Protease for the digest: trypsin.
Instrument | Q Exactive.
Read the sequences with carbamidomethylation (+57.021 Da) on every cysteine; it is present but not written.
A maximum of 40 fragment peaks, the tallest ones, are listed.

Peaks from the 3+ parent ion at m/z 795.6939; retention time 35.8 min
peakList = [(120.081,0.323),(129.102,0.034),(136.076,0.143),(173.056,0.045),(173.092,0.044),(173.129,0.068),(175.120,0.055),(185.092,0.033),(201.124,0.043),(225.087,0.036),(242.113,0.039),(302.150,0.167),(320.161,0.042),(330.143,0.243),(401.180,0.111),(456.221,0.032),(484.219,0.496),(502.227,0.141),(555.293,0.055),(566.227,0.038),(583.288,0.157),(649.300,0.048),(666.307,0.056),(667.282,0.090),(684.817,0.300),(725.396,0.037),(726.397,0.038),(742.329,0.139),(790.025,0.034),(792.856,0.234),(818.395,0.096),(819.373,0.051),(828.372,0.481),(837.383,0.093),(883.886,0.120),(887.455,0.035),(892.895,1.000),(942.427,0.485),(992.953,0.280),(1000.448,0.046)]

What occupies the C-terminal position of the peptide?
Arginine, i.e. R.

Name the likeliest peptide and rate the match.
(-17.03)-QAFATVEATDACYRPAAPCFR [secure]

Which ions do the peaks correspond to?
175.120 y1, 818.395 y7, 649.300 y10²⁺, 684.817 y11²⁺, 742.329 y12²⁺, 792.856 y13²⁺, 828.372 y14²⁺, 892.895 y15²⁺, 942.427 y16²⁺, 992.953 y17²⁺, 330.143 b3, 401.180 b4, 502.227 b5, 819.373 y14-H2O²⁺, 883.886 y15-H2O²⁺, 484.219 b5-H2O, 583.288 b6-H2O, 302.150 a3, 790.025 p-NH3³⁺, 173.092 internal AT, 173.129 internal TV-CO, 201.124 internal TV, 320.161 internal FAT, 120.081 imm. F, 136.076 imm. Y

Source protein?
Uncharacterized protein (TGRH88_074740, A0A7J6K3X5), residues 763 to 783.